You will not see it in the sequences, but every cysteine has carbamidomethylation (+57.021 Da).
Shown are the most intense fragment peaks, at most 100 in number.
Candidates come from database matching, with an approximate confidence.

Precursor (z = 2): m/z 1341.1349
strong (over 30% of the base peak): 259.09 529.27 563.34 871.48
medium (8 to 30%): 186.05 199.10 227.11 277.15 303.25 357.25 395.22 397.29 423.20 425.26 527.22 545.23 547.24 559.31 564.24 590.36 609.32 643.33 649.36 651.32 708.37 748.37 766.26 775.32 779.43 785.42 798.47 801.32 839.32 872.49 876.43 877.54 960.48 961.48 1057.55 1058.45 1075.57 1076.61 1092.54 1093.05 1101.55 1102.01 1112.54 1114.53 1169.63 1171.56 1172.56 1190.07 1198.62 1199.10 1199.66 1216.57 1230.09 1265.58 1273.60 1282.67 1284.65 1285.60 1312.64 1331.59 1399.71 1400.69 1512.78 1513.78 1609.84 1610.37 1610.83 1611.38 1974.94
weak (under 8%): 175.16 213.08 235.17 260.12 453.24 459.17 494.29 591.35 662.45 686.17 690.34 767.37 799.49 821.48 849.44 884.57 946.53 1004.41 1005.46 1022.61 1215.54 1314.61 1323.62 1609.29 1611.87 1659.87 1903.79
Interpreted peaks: 175.16 y1 +R | 303.25 y2 +Q | 529.27 y4 +PE | 643.33 y5 +N | 871.48 y7 +PM | 1057.55 y9 +GE | 1171.56 y10 +N | 1284.65 y11 +I | 1399.71 y12 +D | 1512.78 y13 +I | 1659.87 y14 +F | 1092.54 y19^2 | 1198.62 y21^2 +PD | 708.37 b7 | 779.43 b8 +A | 1022.61 b10 +DQ | 1169.63 b11 +F | 1282.67 b12 +I | 821.48 y14-H2O^2 | 690.34 b7-H2O | 876.43 b9-H2O | 1004.41 b10-H2O | 1265.58 b12-NH3 | 872.49 y7 isotope | 1058.45 y9 isotope | 1285.60 y11 isotope | 1400.69 y12 isotope | 1513.78 y13 isotope
First choice: DGLPDPIADQFIDINGEPMNPEQR
ID confidence: 0.99
Modifications: none; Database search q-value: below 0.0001; Taxon: Nitrosopumilus maritimus; Observed mass: 2680.255 Da; Residues the ladder does not order: D1-L3, P4-D5, P6-I7, D9-Q10, G16-E17, P18-M19, P21-E22

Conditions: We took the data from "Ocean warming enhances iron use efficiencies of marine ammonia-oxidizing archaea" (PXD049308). Species: Nitrosopumilus maritimus SCM1. The study asks how growth temperature and iron availability interact to shape iron requirements and iron use efficiency in the marine ammonia-oxidizing archaeon Nitrosopumilus maritimus SCM1. Cultures were grown at 23, 27 and 32 °C under low-iron (250 nM) and high-iron (1.25 µM) conditions, and whole-cell proteomes were compared. Recorded for this sample: strain: SCM1; material: whole cells; medium: trace metal clean medium with 1 mM ammonia. The proteins underwent trypsin digestion. The instrument was Orbitrap Fusion. Expect fragment mass errors of up to 0.5 m/z.